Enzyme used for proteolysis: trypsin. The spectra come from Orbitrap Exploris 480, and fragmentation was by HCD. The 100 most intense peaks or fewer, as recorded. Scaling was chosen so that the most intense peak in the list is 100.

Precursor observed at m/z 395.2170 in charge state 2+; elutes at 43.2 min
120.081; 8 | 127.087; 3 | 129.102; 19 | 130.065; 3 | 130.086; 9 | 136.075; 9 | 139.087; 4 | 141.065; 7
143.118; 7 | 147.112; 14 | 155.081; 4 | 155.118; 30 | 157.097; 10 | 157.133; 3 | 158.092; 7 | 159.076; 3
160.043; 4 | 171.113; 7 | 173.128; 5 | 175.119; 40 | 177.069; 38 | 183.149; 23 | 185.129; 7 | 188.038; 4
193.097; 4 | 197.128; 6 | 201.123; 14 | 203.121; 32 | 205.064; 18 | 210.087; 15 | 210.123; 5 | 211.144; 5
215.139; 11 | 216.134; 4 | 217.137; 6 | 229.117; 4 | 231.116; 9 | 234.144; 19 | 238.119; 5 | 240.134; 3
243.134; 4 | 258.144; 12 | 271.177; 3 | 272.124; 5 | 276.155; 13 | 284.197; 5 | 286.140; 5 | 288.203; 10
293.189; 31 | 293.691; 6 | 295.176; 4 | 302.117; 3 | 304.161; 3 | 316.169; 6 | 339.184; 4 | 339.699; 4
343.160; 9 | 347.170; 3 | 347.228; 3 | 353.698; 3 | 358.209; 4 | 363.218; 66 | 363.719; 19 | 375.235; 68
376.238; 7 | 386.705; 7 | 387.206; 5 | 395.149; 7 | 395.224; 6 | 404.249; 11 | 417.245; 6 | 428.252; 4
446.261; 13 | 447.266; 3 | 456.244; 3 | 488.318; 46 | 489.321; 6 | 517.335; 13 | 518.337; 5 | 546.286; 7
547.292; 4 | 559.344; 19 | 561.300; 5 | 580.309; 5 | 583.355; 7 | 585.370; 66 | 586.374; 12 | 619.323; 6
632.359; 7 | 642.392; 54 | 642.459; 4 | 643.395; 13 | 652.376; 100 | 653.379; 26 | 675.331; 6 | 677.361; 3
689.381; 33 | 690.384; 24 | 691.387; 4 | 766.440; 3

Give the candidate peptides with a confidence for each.
M[Oxidation]GPISLR - 0.99

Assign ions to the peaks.
175.119 -> y(1), 288.203 -> y(2), 375.235 -> y(3), 488.318 -> y(4), 585.370 -> y(5), 293.189 -> y(5)(2+), 642.392 -> y(6), 205.064 -> b(2), 302.117 -> b(3), 158.092 -> y(1)-17, 271.177 -> y(2)-17, 358.209 -> y(3)-17, 141.065 -> b(2)-64, 238.119 -> b(3)-64, 177.069 -> a(2), 363.218 -> p-64(2+), 386.705 -> p-17(2+), 293.691 -> y(5)(2+)+i, 363.719 -> p-64(2+)+i, 376.238 -> y(3)+i, 387.206 -> p-17(2+)+i, 489.321 -> y(4)+i, 586.374 -> y(5)+i, 643.395 -> y(6)+i
Another precursor seems to contribute: VGDLGLSK (2+, m/z 394.73): 147.112 -> y(1), 157.097 -> b(2), 234.144 -> y(2), 272.124 -> b(3), 347.228 -> y(3), 404.249 -> y(4), 517.335 -> y(5), 632.359 -> y(6), 689.381 -> y(7)